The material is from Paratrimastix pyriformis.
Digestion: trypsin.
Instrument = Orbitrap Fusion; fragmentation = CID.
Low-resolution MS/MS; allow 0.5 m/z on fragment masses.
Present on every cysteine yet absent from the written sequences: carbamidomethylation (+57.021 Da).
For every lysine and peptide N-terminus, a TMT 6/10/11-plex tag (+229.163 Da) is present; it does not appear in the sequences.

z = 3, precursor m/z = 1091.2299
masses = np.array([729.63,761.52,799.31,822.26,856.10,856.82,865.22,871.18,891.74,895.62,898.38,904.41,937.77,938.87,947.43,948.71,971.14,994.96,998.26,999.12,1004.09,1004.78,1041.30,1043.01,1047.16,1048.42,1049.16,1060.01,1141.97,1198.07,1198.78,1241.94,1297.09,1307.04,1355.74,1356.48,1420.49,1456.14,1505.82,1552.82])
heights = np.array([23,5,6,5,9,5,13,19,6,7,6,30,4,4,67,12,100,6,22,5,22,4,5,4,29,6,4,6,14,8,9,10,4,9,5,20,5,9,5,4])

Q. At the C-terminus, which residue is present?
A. Aspartate, D.

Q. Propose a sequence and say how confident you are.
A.
1. NLHLDDKYPGVANVTGEISEVEAVED, confident, 99%

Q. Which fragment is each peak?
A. b8(2+) = 729.63, b11(2+) = 856.10, b20(3+) = 871.18, b12(2+) = 891.74, b21(3+) = 904.41, b22(3+) = 947.43, b13(2+) = 948.71, b23(3+) = 971.14, b14(2+) = 998.26, b24(3+) = 1004.09, b25(3+) = 1047.16, b17(2+) = 1141.97, b18(2+) = 1198.07, b19(2+) = 1241.94, b21(2+) = 1355.74, b22(2+) = 1420.49

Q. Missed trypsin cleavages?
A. 1, located after K7.